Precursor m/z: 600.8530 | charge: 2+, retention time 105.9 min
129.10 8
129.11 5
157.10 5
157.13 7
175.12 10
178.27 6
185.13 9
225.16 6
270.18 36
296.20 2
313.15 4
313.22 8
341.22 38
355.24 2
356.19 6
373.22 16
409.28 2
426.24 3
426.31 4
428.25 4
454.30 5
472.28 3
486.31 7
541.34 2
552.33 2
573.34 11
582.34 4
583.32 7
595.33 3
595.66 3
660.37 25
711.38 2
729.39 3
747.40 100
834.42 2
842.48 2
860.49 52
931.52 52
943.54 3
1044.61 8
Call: GVIAISSSLPTR - almost certain
Modified residues: none
Mass error: +3.4 ppm
Explained intensity: 87%
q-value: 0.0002
From protein: Fructose-bisphosphate aldolase (fbaB, Q2K4I0)
Taxon: Rhizobium etli
Residues whose order the peaks leave open: G1-V2, P10-T11
What each peak is: 747.40 y7 | 860.49 y8 | 931.52 y9 | 341.22 b4 | 270.18 b3 | 660.37 y6 | 373.22 y3 | 573.34 y5 | 175.12 y1 | 185.13 internal IA | 1044.61 y10 | 313.22 a4 | 129.10 a2 | 486.31 y4 | 157.13 internal IA-CO | 356.19 y3-NH3 | 157.10 b2 | 454.30 b5 | 426.31 a5 | 729.39 y7-H2O | 541.34 b6 | 842.48 y8-H2O

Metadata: In terms of species, the sample is from Rhizobium etli CFN 42. Sample conditions: strain: CFN42; material: bacteroids from root nodules; setting: symbiosis with Phaseolus vulgaris; time: 18 days post-inoculation. The peptides come from proteins digested with trypsin. Fragmentation was carried out by HCD, with LTQ as the instrument.